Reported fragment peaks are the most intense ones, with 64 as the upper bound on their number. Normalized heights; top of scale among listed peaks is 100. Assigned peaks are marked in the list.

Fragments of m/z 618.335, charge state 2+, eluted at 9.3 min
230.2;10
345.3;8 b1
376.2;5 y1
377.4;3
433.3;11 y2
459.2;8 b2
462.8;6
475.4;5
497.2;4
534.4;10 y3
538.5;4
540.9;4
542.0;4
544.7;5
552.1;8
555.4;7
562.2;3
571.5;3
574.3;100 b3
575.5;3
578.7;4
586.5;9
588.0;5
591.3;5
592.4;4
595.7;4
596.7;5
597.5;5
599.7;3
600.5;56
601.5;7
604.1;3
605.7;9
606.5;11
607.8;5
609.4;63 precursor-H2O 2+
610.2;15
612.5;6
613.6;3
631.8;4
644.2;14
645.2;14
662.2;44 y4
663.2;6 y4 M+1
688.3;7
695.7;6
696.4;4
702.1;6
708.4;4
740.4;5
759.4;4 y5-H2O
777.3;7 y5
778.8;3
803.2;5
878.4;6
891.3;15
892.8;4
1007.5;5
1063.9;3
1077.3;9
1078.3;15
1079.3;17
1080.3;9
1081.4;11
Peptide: [+229.1629]-DNDQTGK[+229.1629] [99%]
Mods: a TMT 6/10/11-plex tag on the N-terminus and a TMT 6/10/11-plex tag on K7
Calculated monoisotopic mass: 1234.6559 Da
Cleavages seen: 6 of 6
Protein match: Serine-rich coiled-coil domain-containing protein 2 (Ccser2, Q3UHI0)
Residues: 375-381
Order taken from the database: none

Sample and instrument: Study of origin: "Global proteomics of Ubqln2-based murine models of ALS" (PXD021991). The study's record names Homo sapiens and Mus musculus. Recorded for this sample: material: hippocampus; tmt channels: Ubqln2 knockout and wild type littermates mixed; method: TMT10-plex SPS-MS3, Orbitrap Fusion; fraction: 6. The sample was digested using trypsin. Ion dissociation was performed by CID. Expect fragment mass errors of up to 0.5 m/z.